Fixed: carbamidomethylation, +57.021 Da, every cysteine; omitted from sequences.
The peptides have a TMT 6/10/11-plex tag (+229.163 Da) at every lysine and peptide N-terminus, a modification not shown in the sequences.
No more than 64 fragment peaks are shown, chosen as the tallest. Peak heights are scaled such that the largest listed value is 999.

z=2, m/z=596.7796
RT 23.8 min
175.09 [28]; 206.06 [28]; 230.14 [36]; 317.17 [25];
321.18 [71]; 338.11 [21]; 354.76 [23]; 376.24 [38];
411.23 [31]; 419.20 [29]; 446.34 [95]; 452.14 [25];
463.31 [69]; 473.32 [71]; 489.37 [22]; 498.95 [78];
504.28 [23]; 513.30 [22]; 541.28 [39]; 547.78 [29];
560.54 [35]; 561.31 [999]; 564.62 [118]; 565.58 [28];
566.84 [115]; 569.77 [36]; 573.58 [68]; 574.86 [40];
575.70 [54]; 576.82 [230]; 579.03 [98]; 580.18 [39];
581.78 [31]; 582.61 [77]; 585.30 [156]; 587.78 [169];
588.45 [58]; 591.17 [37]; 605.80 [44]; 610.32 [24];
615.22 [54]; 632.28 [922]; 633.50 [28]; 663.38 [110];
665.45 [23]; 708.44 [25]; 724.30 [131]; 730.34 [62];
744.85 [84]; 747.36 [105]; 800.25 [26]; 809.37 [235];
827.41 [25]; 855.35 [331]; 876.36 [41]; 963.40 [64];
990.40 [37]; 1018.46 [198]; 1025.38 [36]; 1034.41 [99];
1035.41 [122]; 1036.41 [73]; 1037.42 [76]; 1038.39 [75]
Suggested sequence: SEDYMYR
Certainty: 0.99
Molecular formula: C49[13C]4H78N11[15N]O17S
Explained intensity: 52%
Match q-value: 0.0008
Neutral mass: 1191.545 Da
Annotation: {"561.31": "b3", "632.28": "y4", "855.35": "b5", "1018.46": "b6", "587.78": "precursor-H2O(2+)", "724.30": "b4", "747.36": "y5", "446.34": "b2", "321.18": "y2-NH3", "730.34": "y5-NH3", "876.36": "y6", "175.09": "y1", "452.14": "y3-NH3", "317.17": "b1", "827.41": "a5", "338.11": "y2"}

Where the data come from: The sample originates from Homo sapiens. Experimental condition: run type: fraction series; strain: Jurkat; material: cells; health: T-cell acute lymphoblastic leukemia cell line; time: 4 hours; tmt channels: vehicle (DMSO) x3, ALV1 1 µM, ALV2 1 µM; fraction: 6. Digest: trypsin. Spectra were acquired by CID fragmentation; the instrument was Orbitrap Fusion Lumos. Fragment m/z values are accurate only to about 0.5.